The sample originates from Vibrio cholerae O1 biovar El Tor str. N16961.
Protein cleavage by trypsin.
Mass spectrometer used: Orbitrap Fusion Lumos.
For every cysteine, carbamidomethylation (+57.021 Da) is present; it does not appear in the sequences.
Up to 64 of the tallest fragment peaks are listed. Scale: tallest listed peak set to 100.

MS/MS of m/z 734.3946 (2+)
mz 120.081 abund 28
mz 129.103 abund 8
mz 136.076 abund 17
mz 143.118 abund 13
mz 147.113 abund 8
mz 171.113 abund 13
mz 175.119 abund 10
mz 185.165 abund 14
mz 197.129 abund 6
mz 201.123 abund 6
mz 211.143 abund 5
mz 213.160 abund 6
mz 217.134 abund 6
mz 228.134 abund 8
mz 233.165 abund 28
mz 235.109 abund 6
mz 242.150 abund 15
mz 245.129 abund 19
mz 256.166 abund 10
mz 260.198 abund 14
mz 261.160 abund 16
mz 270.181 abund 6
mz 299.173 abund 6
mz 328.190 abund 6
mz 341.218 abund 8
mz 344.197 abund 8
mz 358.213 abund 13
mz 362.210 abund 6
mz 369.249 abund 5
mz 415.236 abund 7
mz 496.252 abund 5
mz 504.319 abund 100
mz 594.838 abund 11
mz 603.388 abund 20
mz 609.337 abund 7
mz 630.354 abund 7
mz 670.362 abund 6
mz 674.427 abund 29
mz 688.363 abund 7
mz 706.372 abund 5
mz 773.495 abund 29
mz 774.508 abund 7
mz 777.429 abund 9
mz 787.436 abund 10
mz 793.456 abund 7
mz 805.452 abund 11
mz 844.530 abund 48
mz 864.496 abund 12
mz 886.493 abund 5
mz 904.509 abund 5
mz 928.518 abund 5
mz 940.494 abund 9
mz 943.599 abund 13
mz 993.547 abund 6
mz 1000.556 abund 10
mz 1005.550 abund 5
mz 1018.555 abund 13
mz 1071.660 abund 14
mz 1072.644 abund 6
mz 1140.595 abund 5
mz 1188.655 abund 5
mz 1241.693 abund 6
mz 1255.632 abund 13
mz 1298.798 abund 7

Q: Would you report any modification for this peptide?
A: No, there is none to report.

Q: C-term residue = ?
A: R = arginine.

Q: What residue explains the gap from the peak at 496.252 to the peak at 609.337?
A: The two peaks differ by 113.085; this matches leucine or isoleucine (L/I), residue mass 113.084.

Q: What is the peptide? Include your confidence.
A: VLDFEAALLSYAR
Chance of being right: 0.99

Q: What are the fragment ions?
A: 120.081 immonium F | 136.076 immonium Y | 175.119 y1 | 185.165 a2 | 213.160 b2 | 328.190 b3 | 496.252 y4 | 609.337 y5 | 793.456 y7 | 864.496 y8 | 993.547 y9 | 1140.595 y10 | 1255.632 y11
Further peaks fit a co-eluting peptide: FLTATTAVVGGLGAVAVAVPFIK (3+, m/z 734.77): 147.113 y1 | 260.198 y2 | 261.160 b2 | 362.210 b3 | 504.319 y4 | 603.388 y5 | 674.427 y6 | 773.495 y7 | 805.452 b8 | 844.530 y8 | 943.599 y9 | 1018.555 b11 | 1071.660 y11